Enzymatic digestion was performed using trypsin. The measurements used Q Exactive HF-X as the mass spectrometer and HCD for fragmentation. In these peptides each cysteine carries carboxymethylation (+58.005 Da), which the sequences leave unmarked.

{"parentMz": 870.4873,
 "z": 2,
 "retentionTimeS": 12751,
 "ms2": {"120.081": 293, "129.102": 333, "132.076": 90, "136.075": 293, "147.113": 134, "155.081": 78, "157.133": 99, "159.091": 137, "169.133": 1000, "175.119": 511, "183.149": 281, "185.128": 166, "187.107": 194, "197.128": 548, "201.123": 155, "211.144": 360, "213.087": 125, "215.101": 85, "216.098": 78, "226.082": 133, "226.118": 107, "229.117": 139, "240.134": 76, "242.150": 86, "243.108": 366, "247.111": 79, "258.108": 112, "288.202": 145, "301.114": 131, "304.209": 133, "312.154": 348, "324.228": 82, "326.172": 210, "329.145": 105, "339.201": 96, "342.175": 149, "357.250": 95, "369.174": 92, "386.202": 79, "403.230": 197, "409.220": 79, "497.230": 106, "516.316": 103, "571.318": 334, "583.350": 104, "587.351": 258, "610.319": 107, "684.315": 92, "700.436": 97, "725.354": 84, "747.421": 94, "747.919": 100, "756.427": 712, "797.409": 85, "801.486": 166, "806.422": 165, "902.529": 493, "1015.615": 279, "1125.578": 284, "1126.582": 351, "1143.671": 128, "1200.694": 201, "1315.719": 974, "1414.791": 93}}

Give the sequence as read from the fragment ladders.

The precursor sits at m/z 870.4873 with charge 2+, so the neutral mass is 1738.960 Da.

y series (read from the C-terminus; start 19.018, water plus a proton):
y1 175.119: +156.101 = R
y3 403.230: +228.111 = maybe D + L/I, or E + V, or M + P; order not shown
y4 516.316: +113.086 = L/I
y5 587.351: +71.035 = A
y6 700.436: +113.085 = L/I
y7 801.486: +101.050 = T
y8 902.529: +101.043 = T
y9 1015.615: +113.086 = L/I
y10 1143.671: +128.056 = Q
y11 1200.694: +57.023 = G
y12 1315.719: +115.025 = possibly D
y13 1414.791: +99.072 = V
Delta (MH+ - last y): 325.18 = an unread stretch

Here is the b series, read from the N-terminus and starting from a proton (1.007):
b2 229.117: +228.110 = maybe D + L/I, or E + V, or M + P; order not shown
b3 326.172: +97.055 = P
b? 725.354: +399.182 = an unread stretch

The steps fix [228.110 Da]PV[115.025 Da]GQLTTLAL[228.111 Da]R, where a mass stands for residues that they leave open. Any L could be I.

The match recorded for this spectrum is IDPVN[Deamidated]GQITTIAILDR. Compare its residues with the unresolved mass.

228.110 Da is ID, whose residues add up to 228.111.
115.025 Da is N[Deamidated], whose residues add up to 115.027.
228.111 Da is LD, whose residues add up to 228.111.
Its calculated mass is 1738.947 Da, and the precursor gives 1738.960.

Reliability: 90%
What each peak is:
175.12  y1
201.12  a2
229.12  b2
301.11  N[Deamidated]GQ internal
312.15  DPV internal
326.17  b3
369.17  PVN[Deamidated]G internal
386.20  y3-NH3
403.23  y3
516.32  y4
587.35  y5
610.32  PVN[Deamidated]GQI internal
700.44  y6
725.35  b7
747.42  y14-H2O²⁺
747.92  y14-NH3²⁺
756.43  y14²⁺
801.49  y7
902.53  y8
1015.62  y9
1143.67  y10
1200.69  y11
1315.72  y12
1414.79  y13